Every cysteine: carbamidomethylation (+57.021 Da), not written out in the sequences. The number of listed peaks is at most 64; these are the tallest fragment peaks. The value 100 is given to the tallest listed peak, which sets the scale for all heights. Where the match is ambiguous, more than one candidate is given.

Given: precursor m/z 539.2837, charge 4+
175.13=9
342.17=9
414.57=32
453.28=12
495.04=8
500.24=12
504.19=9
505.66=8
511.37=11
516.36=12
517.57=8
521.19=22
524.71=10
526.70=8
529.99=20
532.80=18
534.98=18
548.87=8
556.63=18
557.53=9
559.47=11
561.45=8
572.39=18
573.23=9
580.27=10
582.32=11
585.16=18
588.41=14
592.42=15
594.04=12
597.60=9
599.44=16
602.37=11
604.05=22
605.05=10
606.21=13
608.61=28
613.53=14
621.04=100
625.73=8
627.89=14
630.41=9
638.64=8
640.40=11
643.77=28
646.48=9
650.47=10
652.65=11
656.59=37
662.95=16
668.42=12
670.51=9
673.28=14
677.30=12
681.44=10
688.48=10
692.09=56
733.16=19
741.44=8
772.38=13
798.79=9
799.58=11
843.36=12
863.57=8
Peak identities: 572.39 is y9^2 | 621.04 is y10^2 | 414.57 is y10^3 | 656.59 is y11^2 | 692.09 is y12^2 | 741.44 is y13^2 | 495.04 is y13^3 | 863.57 is y15^2 | 673.28 is b6 | 772.38 is b7 | 843.36 is b8 | 175.13 is a2 | 534.98 is precursor-H2O^4
Rank 1: AMEPEDVAAPAVWRQSLRK
Confidence: firm, 99%
Also possible: none
Monoisotopic mass: 2153.1052 Da
Intensity explained: 34%
Bond coverage: 6 of 18
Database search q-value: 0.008
Organism: Pogona vitticeps
Observed mass: 2153.106 Da
Order not fixed by the main ion series: A1-P4, E5-D6, A11-K19

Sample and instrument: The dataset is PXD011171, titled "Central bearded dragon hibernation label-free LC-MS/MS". Taxon: Pogona vitticeps. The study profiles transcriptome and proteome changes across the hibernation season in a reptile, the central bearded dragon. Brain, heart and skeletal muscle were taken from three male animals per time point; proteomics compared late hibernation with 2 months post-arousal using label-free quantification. The protein sample was treated with trypsin for digestion. Instrument = Orbitrap Fusion Lumos. Fragments were measured at unit resolution, so match them within 0.5 m/z.